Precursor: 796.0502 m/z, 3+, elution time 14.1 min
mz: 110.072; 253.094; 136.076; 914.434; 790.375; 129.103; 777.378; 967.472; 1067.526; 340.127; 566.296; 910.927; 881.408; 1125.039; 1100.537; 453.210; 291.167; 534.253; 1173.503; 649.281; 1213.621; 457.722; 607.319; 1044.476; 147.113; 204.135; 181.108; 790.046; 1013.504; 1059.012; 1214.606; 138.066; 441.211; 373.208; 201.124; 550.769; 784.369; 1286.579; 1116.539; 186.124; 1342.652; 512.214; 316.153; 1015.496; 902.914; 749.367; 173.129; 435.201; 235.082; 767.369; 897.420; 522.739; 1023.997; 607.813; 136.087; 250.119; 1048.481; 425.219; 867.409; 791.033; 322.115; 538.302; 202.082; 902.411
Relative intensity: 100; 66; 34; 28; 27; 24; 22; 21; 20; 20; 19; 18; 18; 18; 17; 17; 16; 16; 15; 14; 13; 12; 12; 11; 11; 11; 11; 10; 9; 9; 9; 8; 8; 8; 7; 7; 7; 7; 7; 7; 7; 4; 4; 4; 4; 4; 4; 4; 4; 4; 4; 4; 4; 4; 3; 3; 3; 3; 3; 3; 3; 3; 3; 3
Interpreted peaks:
y1	147.11
y2	204.14
y3	291.17
y5	534.25
y6	649.28
y7	777.38
y8	914.43
y8^2	457.72
y9	1013.50
y10	1100.54
y10^2	550.77
y11	1213.62
y11^2	607.32
y12	1342.65
y15^2	867.41
y16^2	910.93
y17^2	967.47
y18^2	1024.00
y19^2	1067.53
y20^2	1125.04
b2	253.09
b3	340.13
b4	453.21
b5	566.30
b7	767.37
b8	881.41
b8^2	441.21
b9	1044.48
b9^2	522.74
b18^2	1048.48
y1-H2O	129.10
y2-H2O	186.12
y8-NH3	897.42
y16-NH3^2	902.41
y18-NH3^2	1015.50
y19-NH3^2	1059.01
y20-NH3^2	1116.54
b2-H2O	235.08
b3-H2O	322.12
b4-H2O	435.20
b7-H2O	749.37
a5	538.30
precursor-H2O^3	790.05
precursor-NH3^3	790.38
internal SI-CO	173.13
internal SI	201.12
internal SN	202.08
internal DSI	316.15
immonium H	110.07
immonium Y	136.08
y16-NH3^2 M+1	902.91
Assignment: HDSILSNNYELSVHKDNESGK
Posterior probability: 0.99
Chemical formula: C100H156N30O38
Calculated mass: 2385.1197 Da
Intensity explained: 89%
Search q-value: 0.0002
Taxon: Plasmodium falciparum
Order not fixed by the main ion series: N17-E18

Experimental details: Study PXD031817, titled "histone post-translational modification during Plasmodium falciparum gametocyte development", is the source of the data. The sample analysed here came from Plasmodium falciparum 3D7. The study characterizes histone post-translational modifications in Plasmodium falciparum gametocytes across development. Histones were extracted from early (day 4, stage II), middle (day 8, stage III-IV) and late (day 12, stage V) gametocytes and analysed by mass spectrometry. Sample details: strain: 3D7; material: gametocytes; extract: acid-extracted histones, in-gel digest. Digestion: trypsin. Instrument = Q Exactive Plus.